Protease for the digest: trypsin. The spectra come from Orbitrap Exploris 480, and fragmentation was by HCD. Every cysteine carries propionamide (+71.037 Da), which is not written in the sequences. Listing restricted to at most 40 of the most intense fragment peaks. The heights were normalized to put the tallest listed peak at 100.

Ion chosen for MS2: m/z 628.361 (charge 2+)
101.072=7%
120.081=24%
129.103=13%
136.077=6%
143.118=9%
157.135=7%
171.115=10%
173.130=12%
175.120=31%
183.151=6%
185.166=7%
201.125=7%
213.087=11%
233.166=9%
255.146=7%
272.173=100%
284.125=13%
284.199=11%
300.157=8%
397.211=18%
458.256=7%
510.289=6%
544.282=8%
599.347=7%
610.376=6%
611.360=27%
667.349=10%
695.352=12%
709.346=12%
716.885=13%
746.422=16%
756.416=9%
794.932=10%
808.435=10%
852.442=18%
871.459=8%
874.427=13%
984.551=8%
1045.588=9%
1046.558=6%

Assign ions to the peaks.
y(1)+ +R 175.120, y(2)+ +P 272.173, y(5)+ +VID 599.347, y(6)+ +F 746.422, y(9)+ +DAL 1045.588, b(4)+ 397.211, b(5)+ +L 510.289, b(7)+ +FV 756.416, b(9)+ +ID 984.551, y(2)-NH3+ 255.146, a(2)+ 183.151, PD internal 213.087, PDA internal 284.125, DAL internal 300.157, PDALF internal 544.282, Imm-F 120.081

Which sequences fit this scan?
LPDALFVIDPR [near certain, 99%]

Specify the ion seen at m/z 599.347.
Ion: y(5)+. m/z: 599.347. Corresponds to the last 5 residues (VIDPR), charge 1+.